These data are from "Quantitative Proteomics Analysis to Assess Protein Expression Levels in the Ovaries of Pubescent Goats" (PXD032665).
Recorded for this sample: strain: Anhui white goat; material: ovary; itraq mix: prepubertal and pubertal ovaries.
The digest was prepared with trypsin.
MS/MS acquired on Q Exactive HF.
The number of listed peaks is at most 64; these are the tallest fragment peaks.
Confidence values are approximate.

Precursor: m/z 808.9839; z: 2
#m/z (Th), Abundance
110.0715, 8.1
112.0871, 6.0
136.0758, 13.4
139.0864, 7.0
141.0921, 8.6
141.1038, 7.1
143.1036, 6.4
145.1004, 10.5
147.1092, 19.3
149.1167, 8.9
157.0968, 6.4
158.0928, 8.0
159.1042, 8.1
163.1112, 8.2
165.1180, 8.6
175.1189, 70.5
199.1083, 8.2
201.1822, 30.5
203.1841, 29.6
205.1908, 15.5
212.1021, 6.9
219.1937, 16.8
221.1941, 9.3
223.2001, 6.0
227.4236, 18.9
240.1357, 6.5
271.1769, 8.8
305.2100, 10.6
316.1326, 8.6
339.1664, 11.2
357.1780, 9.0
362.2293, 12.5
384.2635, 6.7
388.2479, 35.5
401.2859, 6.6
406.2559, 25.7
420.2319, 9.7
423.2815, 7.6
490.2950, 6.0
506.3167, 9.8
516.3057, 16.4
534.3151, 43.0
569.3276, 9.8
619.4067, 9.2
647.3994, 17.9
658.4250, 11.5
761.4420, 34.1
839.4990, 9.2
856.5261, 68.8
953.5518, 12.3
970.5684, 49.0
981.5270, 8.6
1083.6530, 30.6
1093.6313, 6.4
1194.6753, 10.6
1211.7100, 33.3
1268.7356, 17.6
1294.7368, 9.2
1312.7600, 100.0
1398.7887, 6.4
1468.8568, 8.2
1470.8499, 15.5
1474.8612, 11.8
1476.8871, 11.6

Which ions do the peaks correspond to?
  112.0871 Imm-R-NH3
  158.0928 y1-NH3
  175.1189 y1
  199.1083 PT internal
  212.1021 NP internal
  271.1769 y2-NH3
  305.2100 intact tag
  357.1780 PTGT internal
  384.2635 y3-NH3
  401.2859 y3
  406.2559 b1
  516.3057 b2-H2O
  534.3151 b2
  569.3276 PTGTVL internal
  619.4067 a3
  647.3994 b3
  658.4250 y6
  761.4420 b4
  839.4990 y8-NH3
  856.5261 y8
  953.5518 y9-NH3
  970.5684 y9
  1083.6530 y10
  1194.6753 y11-NH3
  1211.7100 y11

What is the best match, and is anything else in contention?
1. [+304.2054]-TQINPTGTVLLR [0.99]

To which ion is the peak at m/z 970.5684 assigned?
The signal at m/z 970.5684 is annotated y9: the last 9 residues (NPTGTVLLR), charge 1+.